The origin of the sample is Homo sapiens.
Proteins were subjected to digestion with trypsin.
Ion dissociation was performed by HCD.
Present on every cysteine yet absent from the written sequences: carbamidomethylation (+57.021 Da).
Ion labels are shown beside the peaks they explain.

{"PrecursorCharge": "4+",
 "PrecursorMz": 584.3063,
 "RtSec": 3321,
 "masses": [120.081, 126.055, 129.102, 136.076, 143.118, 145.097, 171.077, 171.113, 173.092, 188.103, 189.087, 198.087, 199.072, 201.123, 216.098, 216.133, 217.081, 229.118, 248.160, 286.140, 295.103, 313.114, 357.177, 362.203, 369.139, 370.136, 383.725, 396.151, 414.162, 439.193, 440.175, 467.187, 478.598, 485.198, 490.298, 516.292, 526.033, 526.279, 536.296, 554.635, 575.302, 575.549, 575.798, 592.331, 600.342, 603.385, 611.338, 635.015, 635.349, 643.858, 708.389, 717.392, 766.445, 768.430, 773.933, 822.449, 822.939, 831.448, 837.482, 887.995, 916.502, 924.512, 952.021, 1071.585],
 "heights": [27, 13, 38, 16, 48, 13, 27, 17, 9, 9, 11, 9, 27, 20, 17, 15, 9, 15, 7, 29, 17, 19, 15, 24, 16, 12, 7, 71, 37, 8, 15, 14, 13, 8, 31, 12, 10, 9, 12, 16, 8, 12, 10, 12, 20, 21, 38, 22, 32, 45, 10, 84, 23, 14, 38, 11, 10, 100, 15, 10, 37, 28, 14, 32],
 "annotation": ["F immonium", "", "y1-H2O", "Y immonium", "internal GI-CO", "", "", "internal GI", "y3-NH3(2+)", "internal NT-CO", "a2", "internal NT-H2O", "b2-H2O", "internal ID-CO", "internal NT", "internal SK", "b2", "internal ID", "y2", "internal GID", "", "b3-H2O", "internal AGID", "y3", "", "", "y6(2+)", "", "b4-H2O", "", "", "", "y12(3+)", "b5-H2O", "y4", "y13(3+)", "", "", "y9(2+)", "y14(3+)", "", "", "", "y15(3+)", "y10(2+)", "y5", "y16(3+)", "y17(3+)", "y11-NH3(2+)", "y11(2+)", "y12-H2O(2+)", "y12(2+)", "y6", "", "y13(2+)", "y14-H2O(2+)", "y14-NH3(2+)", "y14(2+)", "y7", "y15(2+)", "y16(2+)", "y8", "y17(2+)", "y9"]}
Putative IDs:
1. ESNTAGIDIFSKFSAYIKNTK (99%)
Monoisotopic mass: 2333.1903 Da; Mass error: +2.5 ppm; Matched intensity: 81%; Bond coverage: 17 of 20; Source protein: Chloride intracellular channel protein 5 (CLIC5, Q9NZA1); Order not shown by the fragments: E1-S2, N3-T4, T20-K21